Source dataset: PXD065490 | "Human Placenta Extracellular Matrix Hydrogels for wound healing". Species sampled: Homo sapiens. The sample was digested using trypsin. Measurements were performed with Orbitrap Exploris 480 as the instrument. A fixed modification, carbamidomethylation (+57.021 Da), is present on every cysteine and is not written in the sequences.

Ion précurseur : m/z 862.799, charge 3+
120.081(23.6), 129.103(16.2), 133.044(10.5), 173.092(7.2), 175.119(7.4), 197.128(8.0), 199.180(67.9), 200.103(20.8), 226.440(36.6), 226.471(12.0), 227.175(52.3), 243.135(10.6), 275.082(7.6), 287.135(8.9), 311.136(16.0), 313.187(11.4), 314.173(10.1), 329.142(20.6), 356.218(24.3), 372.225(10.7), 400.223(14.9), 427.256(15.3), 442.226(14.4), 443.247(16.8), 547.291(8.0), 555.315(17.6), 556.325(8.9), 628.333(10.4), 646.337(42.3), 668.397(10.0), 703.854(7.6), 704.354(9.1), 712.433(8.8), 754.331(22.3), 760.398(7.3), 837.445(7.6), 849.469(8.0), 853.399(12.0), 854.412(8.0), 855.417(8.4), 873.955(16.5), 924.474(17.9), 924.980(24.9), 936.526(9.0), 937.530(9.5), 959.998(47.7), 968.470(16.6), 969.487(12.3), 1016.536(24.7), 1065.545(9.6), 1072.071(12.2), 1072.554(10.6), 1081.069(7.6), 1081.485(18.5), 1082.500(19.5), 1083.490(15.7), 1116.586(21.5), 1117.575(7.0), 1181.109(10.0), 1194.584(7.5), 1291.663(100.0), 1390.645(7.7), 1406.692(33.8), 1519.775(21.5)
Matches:
#1 LLEAQIATGGIIDPEESHRLPVEV (99%)
Formula: C114H188N30O38
Intensity explained: 60%
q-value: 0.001
Source protein: Plectin (PLEC, Q15149)
Location: 4179-4202
Taxon: Homo sapiens
Measured neutral mass: 2585.375 Da
Ion assignments:
ion	m/z
y11	1291.663
a2	199.180
b2	227.175
y18 2+	959.998
y11 2+	646.337
y12	1406.692
y17 2+ 13C	924.980
y19 2+	1016.536
b3	356.218
y13	1519.775
internal AQ	200.103
y17 2+	924.474
b5	555.315
y4	443.247
y16 2+	873.955
b4	427.256
internal LEAQ	442.226
internal AQI	313.187
internal LE	243.135
internal LEA	314.173
b6	668.397
y8 13C	937.530
y12 2+ 13C	704.354
y8	936.526
internal ATGG	287.135
y6	712.433
internal PV	197.128
y12 2+	703.854
y13 2+	760.398
internal AT	173.092